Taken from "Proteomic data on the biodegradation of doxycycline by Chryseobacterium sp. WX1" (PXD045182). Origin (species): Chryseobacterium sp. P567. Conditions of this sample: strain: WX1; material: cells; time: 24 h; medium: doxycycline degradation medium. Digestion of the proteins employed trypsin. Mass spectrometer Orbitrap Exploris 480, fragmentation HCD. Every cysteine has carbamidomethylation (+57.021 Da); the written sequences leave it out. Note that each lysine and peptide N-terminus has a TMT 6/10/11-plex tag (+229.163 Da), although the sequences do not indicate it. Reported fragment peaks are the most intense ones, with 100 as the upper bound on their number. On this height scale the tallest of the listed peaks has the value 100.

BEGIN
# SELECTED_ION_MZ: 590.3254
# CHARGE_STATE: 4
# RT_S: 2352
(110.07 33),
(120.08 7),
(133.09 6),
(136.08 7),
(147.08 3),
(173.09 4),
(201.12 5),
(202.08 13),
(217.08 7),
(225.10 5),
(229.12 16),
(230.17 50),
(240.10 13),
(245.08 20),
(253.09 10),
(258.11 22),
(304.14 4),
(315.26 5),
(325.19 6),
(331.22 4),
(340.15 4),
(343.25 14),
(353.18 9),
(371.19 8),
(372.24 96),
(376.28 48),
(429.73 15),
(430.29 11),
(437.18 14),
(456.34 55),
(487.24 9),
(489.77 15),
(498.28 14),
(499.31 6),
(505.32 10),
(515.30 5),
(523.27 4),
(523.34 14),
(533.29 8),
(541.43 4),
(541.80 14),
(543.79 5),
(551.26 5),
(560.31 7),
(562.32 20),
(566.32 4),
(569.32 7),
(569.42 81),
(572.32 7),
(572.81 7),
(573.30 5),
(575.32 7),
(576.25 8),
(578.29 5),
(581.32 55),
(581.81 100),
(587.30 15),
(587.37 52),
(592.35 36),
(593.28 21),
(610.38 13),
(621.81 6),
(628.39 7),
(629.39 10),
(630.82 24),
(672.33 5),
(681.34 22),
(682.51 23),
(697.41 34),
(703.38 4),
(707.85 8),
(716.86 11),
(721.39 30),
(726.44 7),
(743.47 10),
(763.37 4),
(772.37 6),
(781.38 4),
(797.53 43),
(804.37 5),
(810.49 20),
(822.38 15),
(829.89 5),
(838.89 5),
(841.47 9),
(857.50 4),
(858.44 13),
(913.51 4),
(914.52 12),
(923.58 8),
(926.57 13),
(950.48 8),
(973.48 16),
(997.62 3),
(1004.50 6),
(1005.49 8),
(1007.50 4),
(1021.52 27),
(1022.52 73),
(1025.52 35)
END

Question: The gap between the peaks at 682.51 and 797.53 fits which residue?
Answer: Subtraction gives 115.02, which matches the residue mass of aspartate (D) (115.03).

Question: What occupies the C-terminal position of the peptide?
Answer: K, lysine.

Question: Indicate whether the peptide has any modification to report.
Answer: No, none.

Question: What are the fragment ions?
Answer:
376.28 y1
505.32 y2
592.35 y3
721.39 y4
858.44 y5
429.73 y5++
973.48 y6
487.24 y6++
543.79 y7++
587.30 y8++
630.82 y9++
681.34 y10++
716.86 y11++
781.38 y12++
838.89 y13++
343.25 b1
456.34 b2
569.42 b3
682.51 b4
797.53 b5
926.57 b6
997.62 b7
575.32 y3-NH3
703.38 y4-H2O
578.29 y8-H2O++
621.81 y9-H2O++
672.33 y10-H2O++
707.85 y11-H2O++
772.37 y12-H2O++
829.89 y13-H2O++
315.26 a1
541.43 a3
110.07 H immonium
230.17 whole tag

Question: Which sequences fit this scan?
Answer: ILILDEATSSIDHESEK
Chance of being right: 0.99
Could also be: n/a

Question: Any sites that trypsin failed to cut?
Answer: No site was missed.